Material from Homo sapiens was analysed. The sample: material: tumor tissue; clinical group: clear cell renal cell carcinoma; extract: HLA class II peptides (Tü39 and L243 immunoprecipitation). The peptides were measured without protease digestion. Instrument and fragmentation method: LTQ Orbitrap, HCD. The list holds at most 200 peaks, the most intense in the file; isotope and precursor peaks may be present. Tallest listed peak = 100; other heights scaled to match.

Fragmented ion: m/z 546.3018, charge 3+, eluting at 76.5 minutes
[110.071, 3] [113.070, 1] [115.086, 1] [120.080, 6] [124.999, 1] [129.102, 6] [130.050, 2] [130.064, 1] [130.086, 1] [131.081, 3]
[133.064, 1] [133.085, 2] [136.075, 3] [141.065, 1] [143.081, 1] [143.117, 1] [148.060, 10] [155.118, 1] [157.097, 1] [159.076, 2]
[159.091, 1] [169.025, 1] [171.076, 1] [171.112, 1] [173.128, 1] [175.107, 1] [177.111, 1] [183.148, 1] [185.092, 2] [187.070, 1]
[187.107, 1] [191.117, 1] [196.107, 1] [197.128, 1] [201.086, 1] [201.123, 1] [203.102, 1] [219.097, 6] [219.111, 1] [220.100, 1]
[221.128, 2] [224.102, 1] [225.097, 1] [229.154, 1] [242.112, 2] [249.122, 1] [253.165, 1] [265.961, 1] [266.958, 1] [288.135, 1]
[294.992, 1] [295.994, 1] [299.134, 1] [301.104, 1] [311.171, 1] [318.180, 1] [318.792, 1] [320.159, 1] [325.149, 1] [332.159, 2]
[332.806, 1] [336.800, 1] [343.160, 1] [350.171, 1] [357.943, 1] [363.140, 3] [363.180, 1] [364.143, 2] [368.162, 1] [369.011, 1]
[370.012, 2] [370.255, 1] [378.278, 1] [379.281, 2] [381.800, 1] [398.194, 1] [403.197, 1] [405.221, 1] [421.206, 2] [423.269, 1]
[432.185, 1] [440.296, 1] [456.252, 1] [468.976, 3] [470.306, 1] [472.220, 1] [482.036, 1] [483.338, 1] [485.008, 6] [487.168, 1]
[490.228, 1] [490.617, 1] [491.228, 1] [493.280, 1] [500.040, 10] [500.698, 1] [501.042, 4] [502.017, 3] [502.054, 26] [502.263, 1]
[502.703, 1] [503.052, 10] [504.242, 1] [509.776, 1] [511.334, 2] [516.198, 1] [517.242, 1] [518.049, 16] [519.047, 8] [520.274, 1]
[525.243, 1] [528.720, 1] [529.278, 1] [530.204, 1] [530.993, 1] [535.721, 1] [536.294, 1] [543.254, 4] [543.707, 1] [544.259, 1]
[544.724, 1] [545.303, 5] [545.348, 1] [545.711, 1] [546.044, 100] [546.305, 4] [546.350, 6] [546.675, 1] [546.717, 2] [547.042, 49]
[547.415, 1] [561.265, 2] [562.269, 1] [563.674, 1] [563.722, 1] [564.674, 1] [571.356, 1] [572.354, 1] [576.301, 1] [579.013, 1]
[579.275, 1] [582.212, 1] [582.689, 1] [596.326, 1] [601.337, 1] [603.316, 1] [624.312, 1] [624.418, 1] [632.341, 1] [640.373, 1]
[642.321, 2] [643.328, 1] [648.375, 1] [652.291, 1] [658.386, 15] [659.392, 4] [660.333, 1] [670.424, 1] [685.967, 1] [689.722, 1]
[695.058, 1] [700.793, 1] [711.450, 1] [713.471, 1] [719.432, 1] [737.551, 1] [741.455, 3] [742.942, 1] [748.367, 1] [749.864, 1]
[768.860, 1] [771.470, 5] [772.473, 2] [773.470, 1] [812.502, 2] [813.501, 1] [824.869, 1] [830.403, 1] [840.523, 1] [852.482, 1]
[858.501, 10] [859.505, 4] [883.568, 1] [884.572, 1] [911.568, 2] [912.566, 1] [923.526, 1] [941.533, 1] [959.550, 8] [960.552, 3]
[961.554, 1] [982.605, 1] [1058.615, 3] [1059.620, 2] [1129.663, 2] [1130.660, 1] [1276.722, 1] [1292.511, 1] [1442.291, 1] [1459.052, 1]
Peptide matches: {"GTTTFAVTSILRVAAE": "99%"}
Modified residues: none; Molecular formula: C72H121N19O24; Monoisotopic mass: 1635.8832 Da; Share of listed intensity explained: 23%; Bonds covered: 10 of 15; Protein's organism: Homo sapiens; Precursor neutral mass: 1635.884 Da
Peak identities:
mz,ion
148.060,y1
219.097,y2
658.386,y6
771.470,y7
858.501,y8
959.550,y9
1058.615,y10
1129.663,y11
1276.722,y12
159.076,b2
579.275,b6
130.050,y1-H2O
201.086,y2-H2O
640.373,y6-H2O
941.533,y9-H2O
141.065,b2-H2O
242.112,b3-H2O
343.160,b4-H2O
490.228,b5-H2O
561.265,b6-H2O
660.333,b7-H2O
131.081,a2
318.180,int. FAV
320.159,int. TFA
332.159,int. TTF-H2O
350.171,int. TTF
421.206,int. TTFA
440.296,int. LRVA
470.306,int. SILR
120.080,F immonium
220.100,y2 isotope
562.269,b6-H2O isotope
659.392,y6 isotope
772.473,y7 isotope
773.470,y7 2nd isotope
859.505,y8 isotope
960.552,y9 isotope
961.554,y9 2nd isotope
1059.620,y10 isotope
1130.660,y11 isotope